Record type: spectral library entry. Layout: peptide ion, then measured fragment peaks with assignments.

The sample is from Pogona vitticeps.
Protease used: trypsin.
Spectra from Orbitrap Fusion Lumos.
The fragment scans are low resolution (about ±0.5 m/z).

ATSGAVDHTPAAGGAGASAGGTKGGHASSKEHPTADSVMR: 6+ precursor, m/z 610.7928
173.22 ... 13% b_2
223.37 ... 13%
251.32 ... 16%
439.12 ... 26%
492.44 ... 14% y_4
502.41 ... 11%
507.48 ... 12% y_9^2
511.51 ... 12%
546.17 ... 12%
560.12 ... 23%
567.62 ... 18%
568.40 ... 11%
581.38 ... 11%
585.51 ... 9%
589.83 ... 10%
595.47 ... 13%
599.65 ... 14%
604.28 ... 40%
605.17 ... 10%
618.03 ... 27%
632.34 ... 11%
639.39 ... 10%
653.38 ... 10%
666.37 ... 13%
668.42 ... 18%
674.85 ... 10%
675.61 ... 11%
678.43 ... 16% y_6
683.21 ... 12%
685.39 ... 17%
697.18 ... 22% b_17^2
698.32 ... 9%
704.37 ... 78% y_21^3
722.92 ... 15% y_13^2
728.05 ... 54% y_22^3
733.19 ... 13%
739.50 ... 9% b_8 or b_27^3
750.45 ... 18%
757.06 ... 100% y_23^3
761.23 ... 15%
779.43 ... 13% y_7
780.70 ... 43% y_24^3
789.02 ... 47%
790.18 ... 66%
793.56 ... 18%
799.77 ... 66% y_25^3
823.42 ... 18%
827.65 ... 13%
836.53 ... 25%
841.95 ... 16%
846.23 ... 64%
850.81 ... 9%
855.31 ... 12%
861.44 ... 29%
876.47 ... 84% y_8
884.10 ... 42%
908.65 ... 11% y_30^3
940.96 ... 11% y_31^3
947.81 ... 11%
1013.53 ... 16% y_9
1021.51 ... 14%
1055.80 ... 20% y_21^2
1091.28 ... 11% y_22^2
1134.72 ... 10% y_23^2
Match confidence: 99%

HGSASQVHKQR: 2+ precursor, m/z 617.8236
195.14 ... 25% b_2
282.18 ... 7% b_3
303.17 ... 9% y_2
353.16 ... 8% b_4
410.95 ... 8%
431.21 ... 14% y_3
447.96 ... 7%
451.86 ... 7%
466.88 ... 8% b_9^2
477.76 ... 7%
485.98 ... 7%
492.92 ... 7%
499.95 ... 7%
503.85 ... 20%
505.77 ... 9%
506.92 ... 12%
510.75 ... 8%
512.25 ... 14%
519.15 ... 7%
521.86 ... 11%
524.85 ... 18%
527.64 ... 11%
528.75 ... 7%
529.92 ... 10%
530.99 ... 8%
535.81 ... 8%
540.10 ... 10%
541.06 ... 18%
542.85 ... 16%
544.00 ... 7%
545.94 ... 8%
549.47 ... 59% y_10^2
556.81 ... 12%
560.07 ... 8%
563.78 ... 10%
568.36 ... 34% y_4
569.61 ... 11%
574.06 ... 7%
576.77 ... 8%
579.53 ... 8%
581.85 ... 19%
582.82 ... 10%
585.36 ... 8%
587.77 ... 8%
588.52 ... 13%
591.49 ... 9%
594.78 ... 7%
599.76 ... 23%
600.76 ... 41%
603.04 ... 12%
609.03 ... 100% prec-H2O^2
609.86 ... 25%
635.80 ... 10%
667.43 ... 24% y_5
795.56 ... 12% y_6
804.40 ... 12% b_8
882.48 ... 23% y_7
932.57 ... 8% b_9
953.50 ... 30% y_8
1023.72 ... 10%
1040.59 ... 72% y_9
1060.59 ... 9% b_10
1079.59 ... 9% y_10-H2O
1097.60 ... 88% y_10
Match confidence: 99%